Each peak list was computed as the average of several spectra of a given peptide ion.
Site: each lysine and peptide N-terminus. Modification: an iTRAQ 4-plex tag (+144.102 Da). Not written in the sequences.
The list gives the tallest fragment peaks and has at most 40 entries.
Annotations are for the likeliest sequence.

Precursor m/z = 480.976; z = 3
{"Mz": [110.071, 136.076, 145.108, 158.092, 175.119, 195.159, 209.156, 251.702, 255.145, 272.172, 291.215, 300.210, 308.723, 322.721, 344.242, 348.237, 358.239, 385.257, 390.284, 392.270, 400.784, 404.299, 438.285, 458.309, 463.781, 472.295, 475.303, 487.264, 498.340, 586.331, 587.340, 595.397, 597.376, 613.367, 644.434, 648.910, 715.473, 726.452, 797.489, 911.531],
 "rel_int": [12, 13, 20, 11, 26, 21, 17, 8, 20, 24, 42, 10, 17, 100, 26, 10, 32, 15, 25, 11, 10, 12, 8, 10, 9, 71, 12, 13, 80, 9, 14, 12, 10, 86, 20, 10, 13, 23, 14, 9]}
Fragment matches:
* 175.119 = y1
* 272.172 = y2
* 385.257 = y3
* 498.340 = y4
* 613.367 = y5
* 726.452 = y6
* 797.489 = y7
* 911.531 = y8
* 209.156 = b1 2+
* 644.434 = b3
* 322.721 = b3 2+
* 715.473 = b4
* 358.239 = b4 2+
* 472.295 = b6 2+
* 158.092 = y1-NH3
* 255.145 = y2-NH3
* 463.781 = b6-NH3 2+
* 475.303 = parent-NH3 3+
* 145.108 = whole tag
Sequence: KINALDLIPR
Reliability: firm
Other possibilities: none close
Chemical formula: C60[13C]6H117N17[15N]2O16
Theoretical neutral mass: 1439.9068 Da
Share of listed intensity explained: 66%
Stretches of unproven order: none

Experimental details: The sample was sourced from Plasmodium falciparum. Ions fragmented via HCD.